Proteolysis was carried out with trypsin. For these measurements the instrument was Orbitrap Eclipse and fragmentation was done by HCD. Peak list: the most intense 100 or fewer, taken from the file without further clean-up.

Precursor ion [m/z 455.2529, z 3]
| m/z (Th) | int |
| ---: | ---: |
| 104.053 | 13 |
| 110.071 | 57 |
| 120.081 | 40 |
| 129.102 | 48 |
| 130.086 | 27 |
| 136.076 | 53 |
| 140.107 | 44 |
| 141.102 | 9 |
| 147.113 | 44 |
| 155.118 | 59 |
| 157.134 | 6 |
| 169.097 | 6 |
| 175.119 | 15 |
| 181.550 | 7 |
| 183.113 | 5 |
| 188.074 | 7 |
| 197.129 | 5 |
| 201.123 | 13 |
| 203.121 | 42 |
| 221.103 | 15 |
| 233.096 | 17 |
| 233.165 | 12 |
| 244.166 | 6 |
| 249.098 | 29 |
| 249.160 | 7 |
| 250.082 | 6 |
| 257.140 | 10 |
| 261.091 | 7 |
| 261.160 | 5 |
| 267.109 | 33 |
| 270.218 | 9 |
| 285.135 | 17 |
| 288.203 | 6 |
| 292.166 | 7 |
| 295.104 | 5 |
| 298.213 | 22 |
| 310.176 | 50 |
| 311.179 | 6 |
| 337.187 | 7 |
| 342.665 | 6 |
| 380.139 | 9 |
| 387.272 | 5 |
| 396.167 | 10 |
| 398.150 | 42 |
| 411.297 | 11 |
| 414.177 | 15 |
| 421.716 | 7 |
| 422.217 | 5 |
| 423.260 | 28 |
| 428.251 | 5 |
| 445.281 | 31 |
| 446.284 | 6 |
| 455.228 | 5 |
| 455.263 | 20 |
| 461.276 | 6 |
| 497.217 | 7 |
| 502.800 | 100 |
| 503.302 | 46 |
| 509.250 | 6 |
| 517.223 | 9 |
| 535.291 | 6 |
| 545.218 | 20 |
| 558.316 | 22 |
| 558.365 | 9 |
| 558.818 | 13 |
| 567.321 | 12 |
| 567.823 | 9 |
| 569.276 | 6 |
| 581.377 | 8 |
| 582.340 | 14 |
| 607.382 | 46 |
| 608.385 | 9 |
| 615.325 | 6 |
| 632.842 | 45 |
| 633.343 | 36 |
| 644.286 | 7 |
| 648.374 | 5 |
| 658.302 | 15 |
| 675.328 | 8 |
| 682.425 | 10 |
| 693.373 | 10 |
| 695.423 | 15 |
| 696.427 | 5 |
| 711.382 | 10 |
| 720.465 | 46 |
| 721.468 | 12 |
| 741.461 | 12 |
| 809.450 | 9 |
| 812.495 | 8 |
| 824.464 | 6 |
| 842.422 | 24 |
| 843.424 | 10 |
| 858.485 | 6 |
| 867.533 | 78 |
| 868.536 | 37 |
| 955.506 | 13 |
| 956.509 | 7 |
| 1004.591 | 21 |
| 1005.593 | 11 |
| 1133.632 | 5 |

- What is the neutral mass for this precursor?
  1362.737 Da, from (m/z − 1.00728) × 3.

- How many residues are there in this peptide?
  10 residues in total.

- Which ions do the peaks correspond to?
  y1 at 147.113, y2 at 310.176, y3 at 423.260, y4 at 607.382, y5 at 720.465, y6 at 867.533, y7 at 1004.591, y7^2 at 502.800, y8 at 1133.632, y8^2 at 567.321, y9^2 at 632.842, b4 at 497.217, b5 at 644.286, y1-18 at 129.102, y1-17 at 130.086, y2-18 at 292.166, y8-18^2 at 558.316, a2 at 203.121, internal ME-28 at 233.096, internal FI-28 at 233.165, internal EH-18 at 249.098, internal HF-28 at 257.140, internal ME at 261.091, internal FI at 261.160, internal EH at 267.109, internal IK[+56.0262]-28 at 270.218, internal HF at 285.135, internal IK[+56.0262] at 298.213, internal MEH-18 at 380.139, internal EHF-18 at 396.167, internal MEH at 398.150, internal IK[+56.0262]L at 411.297, internal EHF at 414.177, internal FIK[+56.0262] at 445.281, internal K[+56.0262]LY at 461.276, internal MEHF at 545.218, internal FIK[+56.0262]L at 558.365, internal HFIK[+56.0262] at 582.340, immonium M at 104.053, immonium H at 110.071, immonium F at 120.081, immonium Y at 136.076, y2 M+1 at 311.179, internal FIK[+56.0262] M+1 at 446.284, y7^2 M+1 at 503.302, y8-18^2 M+1 at 558.818, y8^2 M+1 at 567.823, y4 M+1 at 608.385, y9^2 M+1 at 633.343, y5 M+1 at 721.468, y6 M+1 at 868.536, y7 M+1 at 1005.593

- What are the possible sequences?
  VMEHFIK[+56.0262]LYK [0.90]